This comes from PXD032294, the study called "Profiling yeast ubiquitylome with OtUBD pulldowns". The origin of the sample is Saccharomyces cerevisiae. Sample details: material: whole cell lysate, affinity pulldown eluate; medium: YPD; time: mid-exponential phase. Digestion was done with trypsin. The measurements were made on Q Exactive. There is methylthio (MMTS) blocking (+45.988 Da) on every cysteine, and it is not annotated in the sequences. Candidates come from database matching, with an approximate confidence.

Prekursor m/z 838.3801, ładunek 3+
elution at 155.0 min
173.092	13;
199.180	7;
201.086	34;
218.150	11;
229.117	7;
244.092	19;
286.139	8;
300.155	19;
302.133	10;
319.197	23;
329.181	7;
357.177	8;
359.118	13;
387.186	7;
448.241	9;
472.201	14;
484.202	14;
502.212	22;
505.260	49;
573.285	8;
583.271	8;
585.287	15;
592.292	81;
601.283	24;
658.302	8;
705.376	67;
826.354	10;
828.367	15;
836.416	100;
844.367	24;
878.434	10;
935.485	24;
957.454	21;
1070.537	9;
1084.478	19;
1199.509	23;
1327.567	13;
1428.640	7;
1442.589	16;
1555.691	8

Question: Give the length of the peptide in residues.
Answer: 25 residues long.

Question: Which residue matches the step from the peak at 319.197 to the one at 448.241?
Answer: Between the peaks lies a gap of 129.044, matching glutamate (E), for which the residue mass is 129.043.

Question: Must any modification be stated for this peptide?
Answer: Yes, namely oxidation on M18.

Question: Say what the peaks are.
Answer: 218.150 is y2 | 319.197 is y3 | 448.241 is y4 | 505.260 is y5 | 592.292 is y6 | 705.376 is y7 | 201.086 is b2 | 300.155 is b3 | 387.186 is b4 | 502.212 is b5 | 601.283 is b6 | 658.302 is b7 | 484.202 is b5-H2O | 583.271 is b6-H2O | 826.354 is b9-NH3 | 173.092 is a2 | 573.285 is a6 | 229.117 is EV internal | 244.092 is DGA internal | 286.139 is LDG internal | 302.133 is VSD internal | 357.177 is LDGA internal | 359.118 is DGAD internal

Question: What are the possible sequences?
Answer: AEVSDVGNAVLDGADCVM(+15.99)LSGETAK
P(correct): 99%

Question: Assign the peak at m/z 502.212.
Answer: What appears at m/z 502.212 is b5, namely the first 5 residues (AEVSD), charge 1+.

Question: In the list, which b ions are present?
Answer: b2, b3, b4, b5, b6 and b7.